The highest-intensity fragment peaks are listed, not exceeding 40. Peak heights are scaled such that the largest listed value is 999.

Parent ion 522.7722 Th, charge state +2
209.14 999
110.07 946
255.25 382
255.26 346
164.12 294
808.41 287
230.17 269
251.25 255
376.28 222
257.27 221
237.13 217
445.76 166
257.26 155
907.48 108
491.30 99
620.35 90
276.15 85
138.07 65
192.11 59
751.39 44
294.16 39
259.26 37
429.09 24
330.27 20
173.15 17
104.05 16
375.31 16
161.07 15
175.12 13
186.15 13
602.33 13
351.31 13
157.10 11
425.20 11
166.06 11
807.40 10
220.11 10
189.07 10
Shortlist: {"HVGMEDK(+229.16)": "99%"}
Modified residues: a TMT 6/10/11-plex tag on K7; Chemical formula: C41[13C]4H74N11[15N]O14S; Monoisotopic mass: 1043.5273 Da; Precursor mass error: +2.5 ppm; Intensity explained: 62%; Backbone bonds with an ion: 6 of 6; From protein: Kynurenine 3-monooxygenase (KMO, A0A3Q2CHD3); Residues: 71-77; Species: Cyprinodon variegatus; Precursor neutral mass: 1043.530 Da; Order not shown by the fragments: none
Annotation: imm. M (104.05); imm. H (110.07); internal VG (157.10); internal GM-CO (161.07); internal GM (189.07); a2 (209.14); whole tag (230.17); b2 (237.13); b3-H2O (276.15); b3 (294.16); y1 (376.28); b4 (425.20); y2 (491.30); y3-H2O (602.33); y3 (620.35); y4 (751.39); y5 (808.41); y6 (907.48)

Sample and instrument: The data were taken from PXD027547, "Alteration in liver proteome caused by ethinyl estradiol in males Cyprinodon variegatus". Sample source (organism): Cyprinodon variegatus. Conditions of this sample: run type: fraction series; material: liver; sex: male; TMT mix: 5 ethinyl estradiol 100 ng/L pools and 5 solvent control (DMSO) pools; time: 7 days exposure. Peptides were generated by digestion with trypsin. Instrument | LTQ Orbitrap Elite.